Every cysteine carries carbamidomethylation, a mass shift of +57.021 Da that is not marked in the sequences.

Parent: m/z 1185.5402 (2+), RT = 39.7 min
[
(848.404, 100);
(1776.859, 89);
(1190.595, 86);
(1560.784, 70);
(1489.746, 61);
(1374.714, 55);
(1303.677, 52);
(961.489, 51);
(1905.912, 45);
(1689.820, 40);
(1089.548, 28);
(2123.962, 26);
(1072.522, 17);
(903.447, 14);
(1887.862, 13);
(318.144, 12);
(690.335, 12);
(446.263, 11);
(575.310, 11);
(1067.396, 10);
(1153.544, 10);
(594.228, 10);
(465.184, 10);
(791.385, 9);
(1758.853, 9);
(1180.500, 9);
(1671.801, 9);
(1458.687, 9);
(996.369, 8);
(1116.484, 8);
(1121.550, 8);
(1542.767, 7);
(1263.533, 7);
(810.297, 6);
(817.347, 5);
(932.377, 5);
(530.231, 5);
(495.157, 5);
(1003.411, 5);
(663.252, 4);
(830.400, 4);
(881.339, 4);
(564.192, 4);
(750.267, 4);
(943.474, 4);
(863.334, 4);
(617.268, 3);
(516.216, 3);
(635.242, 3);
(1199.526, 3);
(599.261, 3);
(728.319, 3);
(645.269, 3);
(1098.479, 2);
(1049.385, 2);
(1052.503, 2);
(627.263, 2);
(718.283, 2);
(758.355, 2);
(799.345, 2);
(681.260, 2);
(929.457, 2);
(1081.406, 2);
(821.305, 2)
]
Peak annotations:
318.144: b3
446.263: y4
465.184: b4
495.157: int M[Oxidation]AM[Oxidation]E
530.231: b5-CH4SO
575.310: y5
594.228: b5
663.252: b6-H2O
681.260: b6
690.335: y6
791.385: y7
810.297: b7
817.347: b8-CH4SO
830.400: y8-H2O
848.404: y8
863.334: b8-H2O
881.339: b8
932.377: b9-CH4SO
943.474: y9-H2O
961.489: y9
996.369: b9
1003.411: b10-CH4SO
1049.385: b10-H2O
1067.396: b10
1072.522: y10-NH3
1089.548: y10
1153.544: precursor-CH4SO++
1180.500: b11
1190.595: y11
1263.533: b12-H2O
1303.677: y12
1374.714: y13
1458.687: b14-CH4SO
1489.746: y14
1542.767: y15-H2O
1560.784: y15
1671.801: y16-H2O
1689.820: y16
1758.853: y17-H2O
1776.859: y17
1905.912: y18
2123.962: y20
Assignment: VM[Oxidation]AM[Oxidation]ESEADALTQIGTDELEGK
Estimated confidence: almost certain
Next best: none
Mods: oxidation on M2 and oxidation on M4
Calculated monoisotopic mass: 2369.0614 Da
Matched intensity: 91%
Observed mass: 2369.066 Da

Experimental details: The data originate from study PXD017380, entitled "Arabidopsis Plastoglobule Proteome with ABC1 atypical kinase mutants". The sample derives from Arabidopsis thaliana. Sample conditions: strain: Col-0; time: 2.5 weeks growth; medium: soil, 16 hour photoperiod. Proteins were proteolysed with trypsin. Measurements were performed with Q Exactive as the instrument.